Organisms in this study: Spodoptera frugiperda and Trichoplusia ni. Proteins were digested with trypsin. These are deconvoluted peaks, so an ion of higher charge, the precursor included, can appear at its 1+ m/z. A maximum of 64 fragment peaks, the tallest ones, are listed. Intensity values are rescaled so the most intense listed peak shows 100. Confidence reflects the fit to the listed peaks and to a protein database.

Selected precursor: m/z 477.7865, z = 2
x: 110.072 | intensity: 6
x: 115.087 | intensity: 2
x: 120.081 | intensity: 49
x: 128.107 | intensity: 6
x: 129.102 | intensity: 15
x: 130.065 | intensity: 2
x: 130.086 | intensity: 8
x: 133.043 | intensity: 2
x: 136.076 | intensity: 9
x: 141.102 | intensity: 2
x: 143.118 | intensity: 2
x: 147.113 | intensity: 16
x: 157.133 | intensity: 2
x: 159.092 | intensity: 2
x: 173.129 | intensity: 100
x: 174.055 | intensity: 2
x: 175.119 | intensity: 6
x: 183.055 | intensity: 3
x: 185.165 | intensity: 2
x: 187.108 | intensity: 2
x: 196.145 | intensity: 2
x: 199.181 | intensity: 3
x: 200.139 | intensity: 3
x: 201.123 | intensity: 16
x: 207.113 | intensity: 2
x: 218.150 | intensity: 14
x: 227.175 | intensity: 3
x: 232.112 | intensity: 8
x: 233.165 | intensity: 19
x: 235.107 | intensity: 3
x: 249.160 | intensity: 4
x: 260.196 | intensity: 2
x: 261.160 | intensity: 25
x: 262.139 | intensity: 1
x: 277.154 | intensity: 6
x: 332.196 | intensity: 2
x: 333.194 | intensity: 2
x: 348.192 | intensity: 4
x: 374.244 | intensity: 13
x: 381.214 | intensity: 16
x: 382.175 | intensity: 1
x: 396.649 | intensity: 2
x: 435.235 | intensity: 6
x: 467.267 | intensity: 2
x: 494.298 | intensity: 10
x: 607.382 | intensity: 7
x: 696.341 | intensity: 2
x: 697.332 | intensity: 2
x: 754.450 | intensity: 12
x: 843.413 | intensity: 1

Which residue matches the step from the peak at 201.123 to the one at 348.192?
The observed gap, 147.069, agrees with the residue mass of phenylalanine (F), 147.068.

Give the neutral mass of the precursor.
A neutral mass of 953.558 Da follows from (m/z − 1.00728) × 2.

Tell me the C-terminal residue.
Lysine, K.

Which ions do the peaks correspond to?
147.113	y1
218.150	y2
381.214	y3
494.298	y4
607.382	y5
754.450	y6
201.123	b2
348.192	b3
129.102	y1-H2O
130.086	y1-NH3
200.139	y2-H2O
173.129	a2
199.181	int. LL-CO
207.113	int. YA-CO
227.175	int. LL
233.165	int. IF-CO
235.107	int. YA
249.160	int. LY-CO
261.160	int. IF
277.154	int. LY
374.244	int. IFL
120.081	immonium F
136.076	immonium Y

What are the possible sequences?
1) SIFLLYAK [99%]

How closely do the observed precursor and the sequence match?
Against the calculated m/z of 477.7866, the error is -0.2 ppm.

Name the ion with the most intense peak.
Assignment for m/z 173.129: a2, i.e. the first 2 residues (SI), charge 1+, minus CO.

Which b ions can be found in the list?
b2 and b3.